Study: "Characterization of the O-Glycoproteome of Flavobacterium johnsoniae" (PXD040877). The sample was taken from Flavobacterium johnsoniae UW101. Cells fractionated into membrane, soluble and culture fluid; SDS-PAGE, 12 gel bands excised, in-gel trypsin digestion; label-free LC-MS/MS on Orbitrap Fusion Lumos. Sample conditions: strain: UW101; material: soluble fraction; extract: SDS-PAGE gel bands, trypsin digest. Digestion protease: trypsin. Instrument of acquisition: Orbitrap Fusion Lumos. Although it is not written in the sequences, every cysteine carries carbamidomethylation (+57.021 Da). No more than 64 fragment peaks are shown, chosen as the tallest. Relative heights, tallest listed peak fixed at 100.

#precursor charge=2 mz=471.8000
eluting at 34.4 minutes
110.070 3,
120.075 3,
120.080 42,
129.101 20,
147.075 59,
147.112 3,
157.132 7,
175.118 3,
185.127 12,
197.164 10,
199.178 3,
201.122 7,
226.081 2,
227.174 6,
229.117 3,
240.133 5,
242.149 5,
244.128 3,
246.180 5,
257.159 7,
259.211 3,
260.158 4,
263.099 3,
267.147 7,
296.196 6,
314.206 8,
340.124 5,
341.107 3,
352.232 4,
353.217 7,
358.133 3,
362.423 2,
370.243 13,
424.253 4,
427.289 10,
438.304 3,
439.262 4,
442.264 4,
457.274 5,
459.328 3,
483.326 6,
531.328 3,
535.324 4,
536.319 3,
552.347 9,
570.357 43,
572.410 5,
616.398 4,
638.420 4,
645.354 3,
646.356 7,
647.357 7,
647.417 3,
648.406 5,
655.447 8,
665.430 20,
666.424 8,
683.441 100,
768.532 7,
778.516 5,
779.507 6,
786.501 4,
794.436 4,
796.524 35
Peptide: KQLSLLLAG
P(correct): 99%
Elemental formula: C43H79N11O12 | Explained intensity: 66% | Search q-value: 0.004 | Protein match: Thioesterase superfamily protein (Fjoh_0987, A5FLA1) | Organism: Flavobacterium johnsoniae | Neutral mass: 941.585 Da | Residues whose order the peaks leave open: K1-Q2, A8-G9
Marked peaks: 147.08 [y2]; 157.13 [int LA-CO]; 185.13 [int LA]; 199.18 [int LL-CO]; 201.12 [int LS]; 227.17 [int LL]; 240.13 [b2-NH3]; 242.15 [y3-H2O]; 257.16 [b2]; 260.16 [y3]; 296.20 [int LSL-H2O]; 314.21 [int LSL]; 352.23 [b3-H2O]; 353.22 [b3-NH3]; 370.24 [b3]; 427.29 [int LSLL]; 439.26 [b4-H2O]; 442.26 [int QLSL]; 457.27 [b4]; 552.35 [b5-H2O]; 570.36 [b5]; 655.45 [a6]; 665.43 [b6-H2O]; 683.44 [b6]; 768.53 [a7]; 778.52 [b7-H2O]; 796.52 [b7]